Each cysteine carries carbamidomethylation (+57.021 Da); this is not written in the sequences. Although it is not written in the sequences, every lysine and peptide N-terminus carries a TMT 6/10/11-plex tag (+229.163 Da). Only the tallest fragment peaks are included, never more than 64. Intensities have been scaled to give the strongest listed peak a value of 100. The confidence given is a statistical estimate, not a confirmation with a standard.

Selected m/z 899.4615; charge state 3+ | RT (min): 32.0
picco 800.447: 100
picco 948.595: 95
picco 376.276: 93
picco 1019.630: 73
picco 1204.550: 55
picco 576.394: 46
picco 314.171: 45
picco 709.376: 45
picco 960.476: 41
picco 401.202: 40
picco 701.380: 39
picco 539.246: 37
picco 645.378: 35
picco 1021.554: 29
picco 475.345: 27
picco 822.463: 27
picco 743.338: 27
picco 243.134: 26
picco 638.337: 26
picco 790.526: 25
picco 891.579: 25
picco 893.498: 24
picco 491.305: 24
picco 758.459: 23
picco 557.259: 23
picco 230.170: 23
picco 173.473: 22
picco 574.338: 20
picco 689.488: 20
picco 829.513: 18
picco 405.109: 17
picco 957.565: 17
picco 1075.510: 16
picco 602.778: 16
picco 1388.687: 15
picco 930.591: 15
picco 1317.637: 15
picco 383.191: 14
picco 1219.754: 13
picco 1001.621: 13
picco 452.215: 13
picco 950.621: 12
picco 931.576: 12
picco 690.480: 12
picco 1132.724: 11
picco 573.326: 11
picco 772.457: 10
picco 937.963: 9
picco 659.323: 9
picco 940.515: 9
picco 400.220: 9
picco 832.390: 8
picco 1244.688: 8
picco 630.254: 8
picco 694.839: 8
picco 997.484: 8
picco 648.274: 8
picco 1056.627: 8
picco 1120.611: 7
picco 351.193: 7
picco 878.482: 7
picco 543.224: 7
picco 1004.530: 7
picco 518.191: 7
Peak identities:
376.276  y1
491.305  y2
638.337  y3
709.376  y4
822.463  y5
893.498  y6
1021.554  y7
573.326  b3
701.380  b4
800.447  b5
960.476  b6
1075.510  b7
1204.550  b8
1317.637  b9
1388.687  b10
574.338  y3-CH4SO
645.378  y4-CH4SO
758.459  y5-CH4SO
957.565  y7-CH4SO
1004.530  y7-NH3
1056.627  y8-CH4SO
772.457  a5
314.171  int(ELA)
400.220  int(TVQA)
401.202  int(ELAS)
405.109  int(CN[+0.9840]E)
518.191  int(CN[+0.9840]EL)
230.170  intact tag
Match: TNQQVCN[+0.9840]ELASTVQALAM[+15.9949]DK
How sure: very high, 99%
Modified residues: deamidation on N7 and oxidation on M18 | Matched intensity: 54% | Cleavages seen: 15 of 19 | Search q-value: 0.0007 | From protein: Pherophorin domain-containing protein (CHLRE_05g238687v5, A0A2K3DT09) | Residues: 472-491 | Organism: Chlamydomonas reinhardtii | Order not shown by the fragments: T1-Q3, S11-V13

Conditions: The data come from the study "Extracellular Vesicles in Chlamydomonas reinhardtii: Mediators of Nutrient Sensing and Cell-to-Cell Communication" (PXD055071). organism=Chlamydomonas reinhardtii. Sample conditions: material: extracellular vesicles from culture medium. Cleaved with trypsin. Fragmentation by HCD; spectra measured on Orbitrap Fusion.